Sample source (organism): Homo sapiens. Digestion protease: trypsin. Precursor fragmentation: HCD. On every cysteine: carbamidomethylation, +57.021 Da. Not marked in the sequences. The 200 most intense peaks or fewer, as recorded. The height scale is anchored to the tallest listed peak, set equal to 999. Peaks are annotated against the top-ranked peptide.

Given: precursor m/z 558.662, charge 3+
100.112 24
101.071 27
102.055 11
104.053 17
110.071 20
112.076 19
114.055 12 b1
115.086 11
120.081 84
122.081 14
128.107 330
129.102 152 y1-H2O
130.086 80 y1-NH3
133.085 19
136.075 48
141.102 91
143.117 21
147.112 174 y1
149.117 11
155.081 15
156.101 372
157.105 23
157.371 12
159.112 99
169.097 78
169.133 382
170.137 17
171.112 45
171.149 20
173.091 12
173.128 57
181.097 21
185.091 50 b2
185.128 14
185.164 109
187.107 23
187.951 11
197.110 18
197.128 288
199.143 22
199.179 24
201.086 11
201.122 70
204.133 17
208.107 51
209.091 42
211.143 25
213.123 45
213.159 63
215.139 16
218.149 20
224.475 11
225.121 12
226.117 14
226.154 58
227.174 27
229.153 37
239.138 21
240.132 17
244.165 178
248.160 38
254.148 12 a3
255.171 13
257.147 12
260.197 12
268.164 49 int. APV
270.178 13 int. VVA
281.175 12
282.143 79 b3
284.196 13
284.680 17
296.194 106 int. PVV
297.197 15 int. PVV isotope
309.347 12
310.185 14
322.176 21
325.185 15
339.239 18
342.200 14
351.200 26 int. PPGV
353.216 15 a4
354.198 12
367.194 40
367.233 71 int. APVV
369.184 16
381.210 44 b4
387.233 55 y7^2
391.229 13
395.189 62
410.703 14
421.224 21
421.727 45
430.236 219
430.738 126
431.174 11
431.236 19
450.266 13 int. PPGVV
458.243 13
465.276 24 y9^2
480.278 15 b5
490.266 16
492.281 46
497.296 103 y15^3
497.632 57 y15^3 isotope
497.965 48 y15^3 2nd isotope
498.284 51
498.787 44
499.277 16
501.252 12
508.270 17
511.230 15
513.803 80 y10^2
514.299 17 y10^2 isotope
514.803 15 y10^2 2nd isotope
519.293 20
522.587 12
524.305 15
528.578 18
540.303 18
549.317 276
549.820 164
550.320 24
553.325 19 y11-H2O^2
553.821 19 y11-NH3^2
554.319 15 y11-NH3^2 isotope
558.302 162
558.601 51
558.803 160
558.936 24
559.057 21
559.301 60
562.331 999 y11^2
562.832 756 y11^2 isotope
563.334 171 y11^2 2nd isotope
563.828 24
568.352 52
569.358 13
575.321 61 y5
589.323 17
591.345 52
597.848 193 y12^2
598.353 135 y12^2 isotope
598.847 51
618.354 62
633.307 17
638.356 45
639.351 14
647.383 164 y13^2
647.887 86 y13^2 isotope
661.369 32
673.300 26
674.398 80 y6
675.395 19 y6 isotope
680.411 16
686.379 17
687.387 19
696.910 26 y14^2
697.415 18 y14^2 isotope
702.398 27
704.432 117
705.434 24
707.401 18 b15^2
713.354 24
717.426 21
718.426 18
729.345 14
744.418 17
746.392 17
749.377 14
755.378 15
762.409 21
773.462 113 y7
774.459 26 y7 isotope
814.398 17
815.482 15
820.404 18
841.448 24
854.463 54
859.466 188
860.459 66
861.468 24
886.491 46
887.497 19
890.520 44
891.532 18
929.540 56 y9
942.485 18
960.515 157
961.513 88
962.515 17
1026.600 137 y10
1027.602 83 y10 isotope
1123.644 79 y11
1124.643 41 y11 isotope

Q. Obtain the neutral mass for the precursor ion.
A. 1672.964 Da, from (m/z − 1.00728) × 3.

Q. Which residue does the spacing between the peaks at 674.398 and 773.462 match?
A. The distance between the peaks is 99.064, which fits the residue mass of valine (V), 99.068.

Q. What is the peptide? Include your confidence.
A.
#1 [Acetyl]-AAPVVAPPGVVVSRANK - 99%